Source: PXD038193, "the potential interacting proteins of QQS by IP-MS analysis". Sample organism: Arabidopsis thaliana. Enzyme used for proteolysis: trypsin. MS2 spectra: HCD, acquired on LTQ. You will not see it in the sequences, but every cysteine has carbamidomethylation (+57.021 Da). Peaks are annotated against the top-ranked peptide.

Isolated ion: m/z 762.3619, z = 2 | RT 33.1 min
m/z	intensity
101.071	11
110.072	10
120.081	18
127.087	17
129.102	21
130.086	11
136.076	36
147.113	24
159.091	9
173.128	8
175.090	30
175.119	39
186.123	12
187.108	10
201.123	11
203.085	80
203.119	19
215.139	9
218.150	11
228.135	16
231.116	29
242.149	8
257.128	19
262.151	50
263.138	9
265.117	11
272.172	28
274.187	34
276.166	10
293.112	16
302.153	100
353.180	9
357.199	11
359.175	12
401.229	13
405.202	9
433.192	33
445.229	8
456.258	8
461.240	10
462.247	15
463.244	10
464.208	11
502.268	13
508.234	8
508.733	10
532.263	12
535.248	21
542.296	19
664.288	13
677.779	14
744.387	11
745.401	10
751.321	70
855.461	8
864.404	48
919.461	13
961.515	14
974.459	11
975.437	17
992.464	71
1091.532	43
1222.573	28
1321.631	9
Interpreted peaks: 175.119 -> y1 +R; 262.151 -> y2 +S; 464.208 -> y4 +SD; 535.248 -> y5 +A; 664.288 -> y6 +E; 751.321 -> y7 +S; 864.404 -> y8 +I; 992.464 -> y9 +Q; 1091.532 -> y10 +V; 1222.573 -> y11 +M; 1321.631 -> y12 +V; 203.085 -> b2 +AM; 302.153 -> b3 +V; 433.192 -> b4 +M; 532.263 -> b5 +V; 974.459 -> y9-H2O; 975.437 -> y9-NH3; 175.090 -> a2; 405.202 -> a4; 173.128 -> int. IS-CO; 201.123 -> int. IS; 228.135 -> int. VQ; 231.116 -> int. MV; 242.149 -> int. QI; 359.175 -> int. MVQ; 101.071 -> imm. Q
ID: AMVMVQISEASDSR, secure, 99%
PTMs: none
Chemical formula: C61H106N18O23S2
Calculated monoisotopic mass: 1522.7120 Da
Mass error: -1.8 ppm
Matched intensity: 59%
Backbone bonds with an ion: 11 of 13
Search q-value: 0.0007
Termini: one end was not made by the enzyme